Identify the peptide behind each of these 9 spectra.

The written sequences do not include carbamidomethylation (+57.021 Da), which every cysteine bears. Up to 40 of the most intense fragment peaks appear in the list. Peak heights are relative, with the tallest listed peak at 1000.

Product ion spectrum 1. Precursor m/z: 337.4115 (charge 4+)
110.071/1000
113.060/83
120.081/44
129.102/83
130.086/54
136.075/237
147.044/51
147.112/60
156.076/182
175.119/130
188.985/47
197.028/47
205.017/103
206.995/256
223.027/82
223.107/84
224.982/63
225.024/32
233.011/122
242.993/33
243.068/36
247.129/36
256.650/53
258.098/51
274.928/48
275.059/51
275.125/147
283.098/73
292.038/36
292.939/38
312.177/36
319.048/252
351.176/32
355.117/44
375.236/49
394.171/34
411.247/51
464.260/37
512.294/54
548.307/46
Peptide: YQTM[Oxidation]TGHHVTR
Certainty: 0.90
Competing matches: none close
Mods: oxidation on M4; Order not fixed by the main ion series: Y1-H7, V9-T10
Peaks accounted for: 110.071 imm H | 136.075 imm Y | 175.119 y1 | 512.294 y4 | 256.650 y4(2+) | 375.236 y3

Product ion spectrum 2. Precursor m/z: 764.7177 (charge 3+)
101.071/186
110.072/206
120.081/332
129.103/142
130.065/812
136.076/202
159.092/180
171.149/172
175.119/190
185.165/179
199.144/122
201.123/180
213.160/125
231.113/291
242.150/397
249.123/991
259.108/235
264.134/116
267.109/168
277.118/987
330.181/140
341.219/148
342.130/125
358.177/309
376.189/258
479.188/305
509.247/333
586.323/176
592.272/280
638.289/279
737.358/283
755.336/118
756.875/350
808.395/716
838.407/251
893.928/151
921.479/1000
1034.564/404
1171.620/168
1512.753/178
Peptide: EFVLQYPDEHIIAVEGNYR
Certainty: 0.99
Competing matches: none close
Mods: none; Order not fixed by the main ion series: E1-F2, L4-Q5, P7-E9, G16-Y18
Peaks accounted for: 921.479 y8 | 249.123 a2 | 277.118 b2 | 808.395 y7 | 1034.564 y9 | 242.150 internal LQ | 756.875 y13(2+) | 509.247 y4 | 120.081 imm F | 358.177 b3-H2O | 479.188 internal PDEH | 737.358 y6 | 592.272 internal PDEHI | 638.289 y5 | 376.189 b3 | 838.407 y14(2+) | 259.108 b2-H2O | 110.072 imm H | 136.076 imm Y | 175.119 y1 | 101.071 imm Q | 185.165 internal VL-CO | 1512.753 y13 | 1171.620 y10 | 267.109 internal EH | 893.928 y15-NH3(2+) | 341.219 internal VLQ | 213.160 internal VL | 342.130 internal PDE

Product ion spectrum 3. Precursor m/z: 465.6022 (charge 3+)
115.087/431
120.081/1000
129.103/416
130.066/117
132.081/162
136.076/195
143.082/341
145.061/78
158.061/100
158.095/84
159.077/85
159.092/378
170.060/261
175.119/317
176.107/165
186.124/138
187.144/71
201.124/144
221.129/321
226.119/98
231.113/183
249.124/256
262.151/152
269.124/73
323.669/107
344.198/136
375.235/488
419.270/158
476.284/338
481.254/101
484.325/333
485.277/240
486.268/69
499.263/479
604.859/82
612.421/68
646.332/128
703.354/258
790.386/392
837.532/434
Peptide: WADGKPQKPVLR
Certainty: 0.90
Competing matches: none close
Mods: none; Organism: Arabidopsis thaliana; Order not fixed by the main ion series: A2-K5, P6-Q7, P9-L11
Peaks accounted for: 837.532 y7 | 159.092 imm W | 484.325 y4 | 175.119 y1 | 419.270 y7(2+) | 158.095 y1-NH3 | 604.859 y11(2+) | 612.421 y5

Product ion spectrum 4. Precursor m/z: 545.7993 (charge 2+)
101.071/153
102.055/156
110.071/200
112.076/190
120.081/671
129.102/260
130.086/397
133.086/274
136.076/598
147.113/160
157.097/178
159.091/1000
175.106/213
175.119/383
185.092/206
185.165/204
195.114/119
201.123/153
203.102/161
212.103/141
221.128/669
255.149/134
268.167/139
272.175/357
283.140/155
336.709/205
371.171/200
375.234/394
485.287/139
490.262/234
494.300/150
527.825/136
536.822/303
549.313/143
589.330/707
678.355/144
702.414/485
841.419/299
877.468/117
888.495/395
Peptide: TTWIVDISR
Certainty: 0.99
Competing matches: none close
Mods: none; Order not fixed by the main ion series: I7-S8
Peaks accounted for: 159.091 imm W | 589.330 y5 | 702.414 y6 | 888.495 y7 | 375.234 y3 | 175.119 y1 | 490.262 y4 | 175.106 a2 | 185.092 b2-H2O | 371.171 b3-H2O | 203.102 b2

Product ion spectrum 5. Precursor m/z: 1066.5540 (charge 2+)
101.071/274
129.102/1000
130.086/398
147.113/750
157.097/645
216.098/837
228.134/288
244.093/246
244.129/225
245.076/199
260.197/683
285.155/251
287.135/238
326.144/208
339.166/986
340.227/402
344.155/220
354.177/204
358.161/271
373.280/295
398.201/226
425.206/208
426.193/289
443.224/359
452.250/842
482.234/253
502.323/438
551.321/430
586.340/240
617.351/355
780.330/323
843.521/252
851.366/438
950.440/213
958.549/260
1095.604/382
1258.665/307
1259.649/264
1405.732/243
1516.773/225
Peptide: GVSQAGVQFYHDLIDELIK
Certainty: 0.99
Competing matches: none close
Mods: none; Order not fixed by the main ion series: G1-V2, Q4-A5, G6-Q8
Peaks accounted for: 129.102 a2 | 216.098 internal SQ | 147.113 y1 | 260.197 y2 | 157.097 b2 | 502.323 y4 | 130.086 y1-NH3 | 1095.604 y9 | 443.224 b5 | 617.351 y5 | 1258.665 y10 | 373.280 y3 | 228.134 internal VQ | 101.071 imm Q | 358.161 internal IDE | 958.549 y8 | 482.234 b6-H2O | 843.521 y7 | 285.155 internal GVQ | 1405.732 y11 | 287.135 internal SQA | 244.129 b3 | 1516.773 y12-NH3 | 344.155 internal SQAG | 354.177 b4-H2O | 245.076 internal DE

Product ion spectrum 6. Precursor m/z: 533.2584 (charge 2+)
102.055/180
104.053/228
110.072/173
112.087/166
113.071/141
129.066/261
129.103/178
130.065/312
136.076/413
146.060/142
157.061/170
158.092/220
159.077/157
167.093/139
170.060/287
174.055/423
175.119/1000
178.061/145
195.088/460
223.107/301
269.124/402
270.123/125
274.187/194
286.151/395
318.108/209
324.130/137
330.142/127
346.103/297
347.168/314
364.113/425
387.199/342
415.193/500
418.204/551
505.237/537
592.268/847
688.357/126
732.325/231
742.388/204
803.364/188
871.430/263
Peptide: GHEFISYGR
Certainty: 0.90
Competing matches: none close
Mods: none; Order not fixed by the main ion series: G1-H2, F4-G8
Peaks accounted for: 175.119 y1 | 195.088 b2 | 136.076 imm Y | 871.430 y7 | 158.092 y1-NH3 | 742.388 y6 | 102.055 imm E | 110.072 imm H | 112.087 imm R-NH3 | 167.093 a2 | 324.130 b3

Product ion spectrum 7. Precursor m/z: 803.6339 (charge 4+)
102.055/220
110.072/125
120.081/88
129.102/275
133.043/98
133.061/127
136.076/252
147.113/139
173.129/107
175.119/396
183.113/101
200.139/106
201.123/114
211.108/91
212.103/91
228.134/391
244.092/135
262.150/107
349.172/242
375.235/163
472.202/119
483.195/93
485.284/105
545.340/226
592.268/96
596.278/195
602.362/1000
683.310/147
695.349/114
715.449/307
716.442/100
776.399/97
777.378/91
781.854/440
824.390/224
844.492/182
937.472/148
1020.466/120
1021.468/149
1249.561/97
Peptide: SSGHNLVELPNAGHHVQEDCGEELGGIISR
Certainty: 0.90
Competing matches: none close
Mods: only the fixed ones; Order not fixed by the main ion series: S1-N5, P10-V16, Q17-E22, G26-I27
Peaks accounted for: 602.362 y6 | 781.854 y14(2+) | 175.119 y1 | 228.134 internal NL | 715.449 y7 | 545.340 y5 | 824.390 b8 | 102.055 imm E | 596.278 b6 | 844.492 y8 | 375.235 y3 | 937.472 b9 | 110.072 imm H | 472.202 internal VQED | 695.349 b7 | 201.123 internal IS | 262.150 y2 | 173.129 internal IS-CO | 200.139 internal NL-CO | 183.113 internal IS-H2O | 133.043 imm C(cam) | 483.195 b5 | 212.103 internal PN

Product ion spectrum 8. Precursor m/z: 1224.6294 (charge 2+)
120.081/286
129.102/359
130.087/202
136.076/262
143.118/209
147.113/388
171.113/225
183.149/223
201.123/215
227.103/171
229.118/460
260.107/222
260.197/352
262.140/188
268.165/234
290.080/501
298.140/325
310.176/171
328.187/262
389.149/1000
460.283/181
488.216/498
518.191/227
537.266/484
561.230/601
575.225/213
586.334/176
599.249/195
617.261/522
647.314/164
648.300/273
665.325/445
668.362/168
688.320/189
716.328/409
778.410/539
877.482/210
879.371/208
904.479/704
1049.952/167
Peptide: EVVCEVVEGDITQLVIQFQDK
Certainty: 0.90
Competing matches: none close
Mods: only the fixed ones; Order not fixed by the main ion series: E1-V2, V7-L14, F18-Q19
Peaks accounted for: 389.149 internal VCE | 778.410 y6 | 617.261 b5 | 290.080 internal CE | 488.216 b4 | 537.266 y4 | 229.118 b2 | 665.325 y5 | 716.328 b6 | 147.113 y1 | 129.102 y1-H2O | 120.081 imm F | 648.300 y5-NH3 | 328.187 b3 | 260.107 internal VC | 201.123 a2 | 877.482 y7 | 130.087 y1-NH3 | 599.249 b5-H2O | 262.140 y2 | 310.176 b3-H2O | 647.314 y5-H2O

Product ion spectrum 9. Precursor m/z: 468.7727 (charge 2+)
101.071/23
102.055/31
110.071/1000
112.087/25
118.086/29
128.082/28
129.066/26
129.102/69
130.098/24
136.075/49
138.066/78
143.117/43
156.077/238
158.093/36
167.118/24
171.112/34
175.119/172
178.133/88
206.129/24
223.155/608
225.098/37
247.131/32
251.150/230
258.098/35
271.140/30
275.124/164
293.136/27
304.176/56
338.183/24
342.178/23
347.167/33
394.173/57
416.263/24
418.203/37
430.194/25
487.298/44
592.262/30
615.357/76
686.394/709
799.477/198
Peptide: HIAQAAAVR
Certainty: 0.99
Competing matches: none close
Mods: none; Order not fixed by the main ion series: A6-V8
Peaks accounted for: 110.071 imm H | 686.394 y7 | 223.155 a2 | 251.150 b2 | 799.477 y8 | 175.119 y1 | 615.357 y6 | 304.176 b3-H2O | 487.298 y5 | 143.117 internal AV-CO | 158.093 y1-NH3 | 171.112 internal AV | 271.140 internal AQA | 112.087 imm R-NH3 | 416.263 y4 | 101.071 imm Q | 342.178 internal AQAA

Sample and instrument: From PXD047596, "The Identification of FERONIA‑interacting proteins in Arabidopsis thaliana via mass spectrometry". Organism: Arabidopsis thaliana. The digestion used trypsin. The fragmentation method was HCD, and the measurements were made on Q Exactive HF-X.